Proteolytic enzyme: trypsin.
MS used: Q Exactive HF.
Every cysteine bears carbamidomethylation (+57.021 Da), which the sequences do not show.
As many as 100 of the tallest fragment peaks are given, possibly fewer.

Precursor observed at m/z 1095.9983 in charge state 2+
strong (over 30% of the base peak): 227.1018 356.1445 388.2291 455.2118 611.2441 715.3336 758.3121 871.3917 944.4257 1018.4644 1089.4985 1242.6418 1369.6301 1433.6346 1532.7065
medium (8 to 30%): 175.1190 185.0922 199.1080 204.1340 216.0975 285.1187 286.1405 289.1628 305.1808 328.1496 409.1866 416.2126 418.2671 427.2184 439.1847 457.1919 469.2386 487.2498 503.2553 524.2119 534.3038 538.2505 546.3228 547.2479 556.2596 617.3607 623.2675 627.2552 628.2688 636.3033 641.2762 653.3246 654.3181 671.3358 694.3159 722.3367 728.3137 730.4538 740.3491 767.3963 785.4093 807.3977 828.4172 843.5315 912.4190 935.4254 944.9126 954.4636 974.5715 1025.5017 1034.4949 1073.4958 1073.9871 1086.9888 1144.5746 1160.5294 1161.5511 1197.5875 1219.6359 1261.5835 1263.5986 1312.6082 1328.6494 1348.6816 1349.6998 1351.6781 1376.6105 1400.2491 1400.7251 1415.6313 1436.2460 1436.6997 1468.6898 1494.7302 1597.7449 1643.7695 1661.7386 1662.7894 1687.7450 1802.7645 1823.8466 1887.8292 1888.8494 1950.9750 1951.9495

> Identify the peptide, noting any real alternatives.
- TTTPEEVGDTAAFLFSDM(+15.99)SR 99%

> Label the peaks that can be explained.
y13+ 1433.63, PEE internal 356.14, y13-CH4SO+ 1369.63, y6+ 758.31, y8+ 1018.46, y7+ 871.39, y9+ 1089.50, y14+ 1532.71, PEEV internal 455.21, y5+ 611.24, y17++ 944.43, y11+ 1261.58, y10+ 1160.53, y11-CH4SO+ 1197.59, y9-CH4SO+ 1025.50, parent-H2O++ 1086.99, y12+ 1376.61, b2-H2O+ 185.09, y1+ 175.12, b3-H2O+ 286.14, y3+ 409.19, TPEE internal 457.19, y15+ 1661.74, y17-H2O++ 935.43, y8-CH4SO+ 954.46, y6-CH4SO+ 694.32, y12-CH4SO+ 1312.61, y17-CH4SO+ 1823.85, y13-H2O+ 1415.63, y17-CH4SO++ 912.42, y5-CH4SO+ 547.25, b7-H2O+ 740.35, y7-CH4SO+ 807.40, TPE internal 328.15, y17+ 1887.83, y4+ 524.21, y15-CH4SO+ 1597.74, b6-H2O+ 641.28

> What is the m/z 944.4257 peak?
What appears at m/z 944.4257 is y17++, namely the last 17 residues (PEEVGDTAAFLFSDMSR), charge 2+.

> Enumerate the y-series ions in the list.
y1, y3, y4, y5, y6, y7, y8, y9, y10, y11, y12, y13, y14, y15 and y17.

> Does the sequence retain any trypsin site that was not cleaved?
No missed sites.